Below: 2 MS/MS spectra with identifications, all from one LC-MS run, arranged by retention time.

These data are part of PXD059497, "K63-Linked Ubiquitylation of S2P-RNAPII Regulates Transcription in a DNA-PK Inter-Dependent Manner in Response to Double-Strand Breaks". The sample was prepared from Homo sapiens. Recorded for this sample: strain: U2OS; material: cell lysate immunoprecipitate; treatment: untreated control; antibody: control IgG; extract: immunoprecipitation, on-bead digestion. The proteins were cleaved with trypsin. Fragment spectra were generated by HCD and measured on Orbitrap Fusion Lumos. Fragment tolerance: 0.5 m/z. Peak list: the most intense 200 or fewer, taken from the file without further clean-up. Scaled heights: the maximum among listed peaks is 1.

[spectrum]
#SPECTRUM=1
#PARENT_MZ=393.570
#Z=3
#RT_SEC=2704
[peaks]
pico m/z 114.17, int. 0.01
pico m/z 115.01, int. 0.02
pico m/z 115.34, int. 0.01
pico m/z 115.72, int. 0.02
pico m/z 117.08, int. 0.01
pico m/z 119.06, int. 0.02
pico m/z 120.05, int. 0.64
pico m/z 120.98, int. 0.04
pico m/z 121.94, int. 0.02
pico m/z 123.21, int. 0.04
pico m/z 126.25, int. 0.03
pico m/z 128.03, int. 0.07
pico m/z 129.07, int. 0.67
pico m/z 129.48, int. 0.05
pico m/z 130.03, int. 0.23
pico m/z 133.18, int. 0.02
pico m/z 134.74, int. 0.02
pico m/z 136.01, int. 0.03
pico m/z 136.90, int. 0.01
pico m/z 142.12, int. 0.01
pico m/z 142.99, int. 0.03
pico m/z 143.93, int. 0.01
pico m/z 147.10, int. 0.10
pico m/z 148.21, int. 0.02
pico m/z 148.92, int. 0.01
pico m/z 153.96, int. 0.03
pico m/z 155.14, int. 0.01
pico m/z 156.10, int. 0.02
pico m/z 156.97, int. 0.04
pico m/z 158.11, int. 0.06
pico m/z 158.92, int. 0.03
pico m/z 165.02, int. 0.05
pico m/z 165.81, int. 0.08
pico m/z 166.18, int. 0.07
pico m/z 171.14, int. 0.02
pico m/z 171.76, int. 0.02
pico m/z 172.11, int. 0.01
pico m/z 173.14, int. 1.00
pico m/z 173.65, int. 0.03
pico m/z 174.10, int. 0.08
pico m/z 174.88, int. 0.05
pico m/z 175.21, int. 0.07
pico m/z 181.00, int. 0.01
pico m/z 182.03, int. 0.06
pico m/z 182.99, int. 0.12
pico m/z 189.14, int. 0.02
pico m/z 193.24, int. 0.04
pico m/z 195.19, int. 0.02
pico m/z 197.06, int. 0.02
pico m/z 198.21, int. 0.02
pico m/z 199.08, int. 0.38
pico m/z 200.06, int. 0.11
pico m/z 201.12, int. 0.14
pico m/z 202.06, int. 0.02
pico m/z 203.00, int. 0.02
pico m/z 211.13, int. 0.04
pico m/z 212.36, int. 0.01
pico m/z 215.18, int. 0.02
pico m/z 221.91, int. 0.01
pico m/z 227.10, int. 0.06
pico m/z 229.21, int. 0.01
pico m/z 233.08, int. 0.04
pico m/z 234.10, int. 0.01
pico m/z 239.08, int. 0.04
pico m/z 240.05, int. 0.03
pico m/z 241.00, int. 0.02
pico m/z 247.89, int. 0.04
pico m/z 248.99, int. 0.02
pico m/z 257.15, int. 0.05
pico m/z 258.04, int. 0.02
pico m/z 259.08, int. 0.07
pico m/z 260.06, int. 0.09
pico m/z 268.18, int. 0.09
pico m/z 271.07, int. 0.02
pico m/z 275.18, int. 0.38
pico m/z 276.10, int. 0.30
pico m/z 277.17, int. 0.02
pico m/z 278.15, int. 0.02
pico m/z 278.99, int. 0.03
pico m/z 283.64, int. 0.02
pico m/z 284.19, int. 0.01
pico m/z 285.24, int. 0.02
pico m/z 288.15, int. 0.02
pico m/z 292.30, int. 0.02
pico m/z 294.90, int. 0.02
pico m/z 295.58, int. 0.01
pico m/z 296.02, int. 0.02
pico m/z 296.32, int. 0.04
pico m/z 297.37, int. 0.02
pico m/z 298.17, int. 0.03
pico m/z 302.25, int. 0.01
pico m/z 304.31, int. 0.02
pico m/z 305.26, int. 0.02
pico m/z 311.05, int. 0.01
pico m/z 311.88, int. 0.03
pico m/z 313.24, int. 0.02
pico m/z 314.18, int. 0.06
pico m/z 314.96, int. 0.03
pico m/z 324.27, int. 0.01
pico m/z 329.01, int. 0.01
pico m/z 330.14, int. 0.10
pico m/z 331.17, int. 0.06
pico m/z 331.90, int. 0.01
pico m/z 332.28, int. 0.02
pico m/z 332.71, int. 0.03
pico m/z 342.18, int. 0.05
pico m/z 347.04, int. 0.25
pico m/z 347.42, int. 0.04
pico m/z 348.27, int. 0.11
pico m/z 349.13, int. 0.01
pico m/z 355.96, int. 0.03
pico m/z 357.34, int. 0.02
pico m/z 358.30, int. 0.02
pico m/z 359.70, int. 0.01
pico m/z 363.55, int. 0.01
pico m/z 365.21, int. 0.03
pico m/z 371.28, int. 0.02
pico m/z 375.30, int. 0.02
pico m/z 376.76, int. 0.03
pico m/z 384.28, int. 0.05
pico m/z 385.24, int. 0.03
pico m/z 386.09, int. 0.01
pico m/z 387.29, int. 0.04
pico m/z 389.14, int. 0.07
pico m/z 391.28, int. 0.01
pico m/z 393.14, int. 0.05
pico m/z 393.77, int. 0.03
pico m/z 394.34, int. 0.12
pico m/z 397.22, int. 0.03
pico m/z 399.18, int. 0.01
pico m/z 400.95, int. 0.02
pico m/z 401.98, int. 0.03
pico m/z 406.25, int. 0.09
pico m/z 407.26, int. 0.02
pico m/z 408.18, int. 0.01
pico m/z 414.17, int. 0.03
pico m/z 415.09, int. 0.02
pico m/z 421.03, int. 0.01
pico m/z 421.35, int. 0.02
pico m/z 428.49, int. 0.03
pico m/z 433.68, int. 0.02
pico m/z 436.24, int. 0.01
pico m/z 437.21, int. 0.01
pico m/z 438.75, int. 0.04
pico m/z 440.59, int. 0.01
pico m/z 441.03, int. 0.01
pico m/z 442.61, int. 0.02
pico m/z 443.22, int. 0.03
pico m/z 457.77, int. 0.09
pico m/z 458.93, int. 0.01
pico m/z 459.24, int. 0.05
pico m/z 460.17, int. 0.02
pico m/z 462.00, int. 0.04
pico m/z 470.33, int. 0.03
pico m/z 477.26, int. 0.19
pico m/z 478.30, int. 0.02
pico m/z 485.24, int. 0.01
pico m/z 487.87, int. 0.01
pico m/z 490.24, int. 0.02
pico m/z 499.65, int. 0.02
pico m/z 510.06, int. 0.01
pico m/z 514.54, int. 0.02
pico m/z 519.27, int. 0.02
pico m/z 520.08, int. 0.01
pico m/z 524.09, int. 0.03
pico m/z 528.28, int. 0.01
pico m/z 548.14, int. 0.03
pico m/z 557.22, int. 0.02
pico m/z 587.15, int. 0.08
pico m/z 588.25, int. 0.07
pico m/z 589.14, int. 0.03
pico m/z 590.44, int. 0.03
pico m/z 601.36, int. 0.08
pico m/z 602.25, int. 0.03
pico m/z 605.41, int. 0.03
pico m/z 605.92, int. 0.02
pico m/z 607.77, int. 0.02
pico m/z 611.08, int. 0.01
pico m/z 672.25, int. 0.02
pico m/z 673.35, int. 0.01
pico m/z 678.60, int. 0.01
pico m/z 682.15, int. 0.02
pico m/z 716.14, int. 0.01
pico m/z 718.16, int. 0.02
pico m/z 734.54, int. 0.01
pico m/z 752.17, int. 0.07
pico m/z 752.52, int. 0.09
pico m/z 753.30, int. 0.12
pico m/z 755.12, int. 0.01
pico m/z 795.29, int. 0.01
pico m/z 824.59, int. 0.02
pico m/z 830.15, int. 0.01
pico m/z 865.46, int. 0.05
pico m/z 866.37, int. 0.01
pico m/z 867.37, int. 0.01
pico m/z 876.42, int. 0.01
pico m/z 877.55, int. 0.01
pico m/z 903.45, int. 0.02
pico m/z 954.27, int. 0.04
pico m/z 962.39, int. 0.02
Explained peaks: 129.07 is y1-H2O+, 120.05 is Imm-F, 199.08 is a2+, 275.18 is y2+, 477.26 is y4+, 147.10 is y1+, 752.52 is y6+, 406.25 is y3+, 227.10 is b2+, 314.18 is b3+, 865.46 is y7+, 605.41 is y5+, 478.30 is y4+ 13C, 407.26 is y3+ 13C, 866.37 is y7+ 13C
Candidate: LISLFQAMKK 0.99

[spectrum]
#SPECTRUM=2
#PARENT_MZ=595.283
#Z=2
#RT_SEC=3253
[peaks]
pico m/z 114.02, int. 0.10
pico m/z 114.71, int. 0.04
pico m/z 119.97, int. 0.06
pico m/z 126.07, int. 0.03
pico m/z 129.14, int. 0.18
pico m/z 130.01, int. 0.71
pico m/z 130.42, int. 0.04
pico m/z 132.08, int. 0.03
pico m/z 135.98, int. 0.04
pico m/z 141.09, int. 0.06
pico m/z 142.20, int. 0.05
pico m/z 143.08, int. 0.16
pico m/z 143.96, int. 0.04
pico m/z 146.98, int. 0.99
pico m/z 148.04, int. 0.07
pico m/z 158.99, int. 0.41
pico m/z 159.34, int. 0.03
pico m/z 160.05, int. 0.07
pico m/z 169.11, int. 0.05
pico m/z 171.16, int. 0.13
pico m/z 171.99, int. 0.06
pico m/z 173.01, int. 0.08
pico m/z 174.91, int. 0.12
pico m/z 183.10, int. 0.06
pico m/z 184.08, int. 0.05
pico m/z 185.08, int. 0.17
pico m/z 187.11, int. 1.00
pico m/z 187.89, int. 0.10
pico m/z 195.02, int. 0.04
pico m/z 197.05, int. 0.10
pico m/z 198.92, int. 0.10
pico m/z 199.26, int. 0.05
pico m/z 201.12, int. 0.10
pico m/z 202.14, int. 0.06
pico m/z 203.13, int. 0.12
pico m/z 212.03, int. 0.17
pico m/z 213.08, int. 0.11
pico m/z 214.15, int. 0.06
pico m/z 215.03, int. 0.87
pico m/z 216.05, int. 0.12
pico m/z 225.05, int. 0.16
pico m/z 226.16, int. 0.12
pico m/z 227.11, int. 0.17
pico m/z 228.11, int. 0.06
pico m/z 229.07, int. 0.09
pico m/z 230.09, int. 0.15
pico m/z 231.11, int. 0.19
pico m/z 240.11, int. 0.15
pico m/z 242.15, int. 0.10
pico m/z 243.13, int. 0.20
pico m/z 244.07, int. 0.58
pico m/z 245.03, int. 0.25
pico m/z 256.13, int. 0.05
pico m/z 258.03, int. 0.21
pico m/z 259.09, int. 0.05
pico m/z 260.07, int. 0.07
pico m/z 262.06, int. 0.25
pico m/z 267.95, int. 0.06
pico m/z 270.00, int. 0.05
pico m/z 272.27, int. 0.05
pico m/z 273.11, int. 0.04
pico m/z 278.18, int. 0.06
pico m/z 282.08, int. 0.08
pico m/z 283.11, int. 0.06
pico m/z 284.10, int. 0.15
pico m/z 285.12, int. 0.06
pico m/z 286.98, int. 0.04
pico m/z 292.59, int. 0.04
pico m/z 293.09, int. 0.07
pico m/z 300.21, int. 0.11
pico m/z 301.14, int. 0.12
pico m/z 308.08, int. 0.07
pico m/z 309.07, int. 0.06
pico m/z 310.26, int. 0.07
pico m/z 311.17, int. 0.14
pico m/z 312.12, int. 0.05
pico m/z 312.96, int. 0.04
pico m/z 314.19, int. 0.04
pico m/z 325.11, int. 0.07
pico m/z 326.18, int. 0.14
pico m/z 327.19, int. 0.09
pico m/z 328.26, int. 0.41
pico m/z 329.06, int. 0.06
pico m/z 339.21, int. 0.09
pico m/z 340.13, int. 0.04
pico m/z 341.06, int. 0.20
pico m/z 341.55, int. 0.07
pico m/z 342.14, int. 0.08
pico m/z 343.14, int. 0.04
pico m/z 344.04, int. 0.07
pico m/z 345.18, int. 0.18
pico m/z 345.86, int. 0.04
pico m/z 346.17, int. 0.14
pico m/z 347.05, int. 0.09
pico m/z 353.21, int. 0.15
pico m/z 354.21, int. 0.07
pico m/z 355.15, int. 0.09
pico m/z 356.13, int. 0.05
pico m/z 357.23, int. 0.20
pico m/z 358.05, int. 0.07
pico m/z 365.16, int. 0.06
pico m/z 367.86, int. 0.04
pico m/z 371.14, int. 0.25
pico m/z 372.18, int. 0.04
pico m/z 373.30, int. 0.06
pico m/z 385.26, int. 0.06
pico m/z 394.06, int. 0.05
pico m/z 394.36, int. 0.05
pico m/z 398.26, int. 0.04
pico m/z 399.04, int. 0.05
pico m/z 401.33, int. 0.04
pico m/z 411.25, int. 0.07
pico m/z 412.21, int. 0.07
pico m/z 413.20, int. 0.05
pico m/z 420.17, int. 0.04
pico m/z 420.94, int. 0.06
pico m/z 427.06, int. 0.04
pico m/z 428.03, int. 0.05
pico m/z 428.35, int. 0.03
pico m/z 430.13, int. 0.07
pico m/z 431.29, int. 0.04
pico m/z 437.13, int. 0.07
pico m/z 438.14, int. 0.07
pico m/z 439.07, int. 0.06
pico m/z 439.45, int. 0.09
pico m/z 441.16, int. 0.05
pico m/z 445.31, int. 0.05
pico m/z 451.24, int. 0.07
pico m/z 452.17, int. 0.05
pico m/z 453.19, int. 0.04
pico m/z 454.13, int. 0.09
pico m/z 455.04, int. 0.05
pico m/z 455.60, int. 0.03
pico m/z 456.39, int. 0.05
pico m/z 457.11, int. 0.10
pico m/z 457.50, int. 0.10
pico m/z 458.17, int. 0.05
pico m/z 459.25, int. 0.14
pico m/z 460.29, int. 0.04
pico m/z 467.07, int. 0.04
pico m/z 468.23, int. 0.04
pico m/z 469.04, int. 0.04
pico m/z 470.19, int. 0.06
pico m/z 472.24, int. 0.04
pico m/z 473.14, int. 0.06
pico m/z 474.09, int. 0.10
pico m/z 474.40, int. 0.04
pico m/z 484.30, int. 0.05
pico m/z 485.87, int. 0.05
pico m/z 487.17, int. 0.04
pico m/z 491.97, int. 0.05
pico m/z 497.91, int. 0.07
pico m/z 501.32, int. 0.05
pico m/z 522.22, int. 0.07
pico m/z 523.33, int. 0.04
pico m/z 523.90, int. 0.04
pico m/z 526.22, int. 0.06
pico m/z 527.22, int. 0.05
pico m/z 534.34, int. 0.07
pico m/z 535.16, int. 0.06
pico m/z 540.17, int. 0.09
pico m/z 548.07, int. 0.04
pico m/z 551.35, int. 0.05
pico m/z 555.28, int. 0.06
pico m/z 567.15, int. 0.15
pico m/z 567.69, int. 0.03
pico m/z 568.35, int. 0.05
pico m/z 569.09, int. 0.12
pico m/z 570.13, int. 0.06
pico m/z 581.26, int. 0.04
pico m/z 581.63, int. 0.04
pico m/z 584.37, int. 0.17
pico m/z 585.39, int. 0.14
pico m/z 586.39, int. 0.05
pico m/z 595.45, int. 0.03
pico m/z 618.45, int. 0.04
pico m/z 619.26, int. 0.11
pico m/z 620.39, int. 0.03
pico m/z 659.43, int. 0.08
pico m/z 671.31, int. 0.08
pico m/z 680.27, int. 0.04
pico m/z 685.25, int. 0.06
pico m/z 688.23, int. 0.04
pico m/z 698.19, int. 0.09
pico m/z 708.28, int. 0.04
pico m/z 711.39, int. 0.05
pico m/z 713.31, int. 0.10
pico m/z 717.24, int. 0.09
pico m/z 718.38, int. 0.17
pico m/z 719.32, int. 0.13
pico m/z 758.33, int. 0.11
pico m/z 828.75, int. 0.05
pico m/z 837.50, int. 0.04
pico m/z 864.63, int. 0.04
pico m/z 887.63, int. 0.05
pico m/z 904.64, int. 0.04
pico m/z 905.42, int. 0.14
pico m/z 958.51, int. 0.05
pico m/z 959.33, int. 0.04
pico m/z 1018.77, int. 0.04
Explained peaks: 187.11 is a2+, 146.98 is y1+, 215.03 is b2+, 130.01 is y1-NH3+, 244.07 is y2-H2O+, 328.26 is b3+, 262.06 is y2+, 300.21 is a3+, 474.09 is y4-H2O+, 197.05 is b2-H2O+, 457.11 is b4+, 698.19 is b6+
Candidate: TLLEQLDDDQ 0.95